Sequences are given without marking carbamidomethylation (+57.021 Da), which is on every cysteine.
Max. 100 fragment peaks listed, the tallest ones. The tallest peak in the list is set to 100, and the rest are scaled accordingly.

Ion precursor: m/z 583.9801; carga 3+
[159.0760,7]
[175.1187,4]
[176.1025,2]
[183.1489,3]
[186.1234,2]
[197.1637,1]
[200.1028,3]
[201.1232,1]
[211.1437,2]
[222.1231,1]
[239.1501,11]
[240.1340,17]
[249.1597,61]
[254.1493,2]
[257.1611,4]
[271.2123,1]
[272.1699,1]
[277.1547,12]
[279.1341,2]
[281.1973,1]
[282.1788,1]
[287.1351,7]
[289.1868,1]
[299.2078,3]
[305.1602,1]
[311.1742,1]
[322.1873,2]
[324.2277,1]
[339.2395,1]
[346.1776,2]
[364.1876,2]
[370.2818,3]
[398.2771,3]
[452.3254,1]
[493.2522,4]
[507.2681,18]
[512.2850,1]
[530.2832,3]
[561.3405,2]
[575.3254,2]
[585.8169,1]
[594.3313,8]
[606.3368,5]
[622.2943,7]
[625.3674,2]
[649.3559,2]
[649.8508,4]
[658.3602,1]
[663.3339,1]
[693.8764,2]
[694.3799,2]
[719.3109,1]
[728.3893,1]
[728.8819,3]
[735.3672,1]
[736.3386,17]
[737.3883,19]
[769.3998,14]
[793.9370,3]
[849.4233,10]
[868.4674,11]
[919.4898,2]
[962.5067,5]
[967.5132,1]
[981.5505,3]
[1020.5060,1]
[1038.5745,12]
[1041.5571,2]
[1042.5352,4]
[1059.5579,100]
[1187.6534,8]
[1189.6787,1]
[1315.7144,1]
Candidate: YLSAQKPLLNDGQFR - 0.99
Modified residues: none
Formula: C79H124N22O23
Calculated monoisotopic mass: 1748.9210 Da
Precursor error: -1.4 ppm
Explained intensity: 75%
Bond coverage: 13 of 14
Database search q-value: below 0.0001
Source protein: Carnitine O-palmitoyltransferase 2, mitochondrial (CPT2, P23786)
Residues: 64-78
Fragment matches: 175.12 is y(1) | 322.19 is y(2) | 507.27 is y(4) | 622.29 is y(5) | 736.34 is y(6) | 849.42 is y(7) | 962.51 is y(8) | 1059.56 is y(9) | 530.28 is y(9)^2 | 1187.65 is y(10) | 594.33 is y(10)^2 | 1315.71 is y(11) | 658.36 is y(11)^2 | 693.88 is y(12)^2 | 737.39 is y(13)^2 | 793.94 is y(14)^2 | 277.15 is b(2) | 364.19 is b(3) | 305.16 is y(2)-NH3 | 719.31 is y(6)-NH3 | 1041.56 is y(9)-H2O | 1042.54 is y(9)-NH3 | 585.82 is y(10)-NH3^2 | 649.36 is y(11)-H2O^2 | 649.85 is y(11)-NH3^2 | 728.39 is y(13)-H2O^2 | 728.88 is y(13)-NH3^2 | 346.18 is b(3)-H2O | 249.16 is a(2) | 159.08 is int(SA) | 183.15 is int(PL-CO) | 200.10 is int(AQ) | 201.12 is int(LS) | 211.14 is int(PL) | 257.16 is int(QK) | 287.14 is int(SAQ) | 324.23 is int(PLL) | 339.24 is int(KPL) | 452.33 is int(KPLL) | 694.38 is y(12)^2 M+1

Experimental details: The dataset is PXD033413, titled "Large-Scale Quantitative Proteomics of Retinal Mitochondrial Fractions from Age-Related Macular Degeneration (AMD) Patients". Biological source: Homo sapiens. The sample: material: retinal pigment epithelium, organelle-enriched fraction; clinical group: no AMD (Minnesota Grading System stage 1). The digest was prepared with trypsin. Data acquired on Orbitrap Fusion Lumos.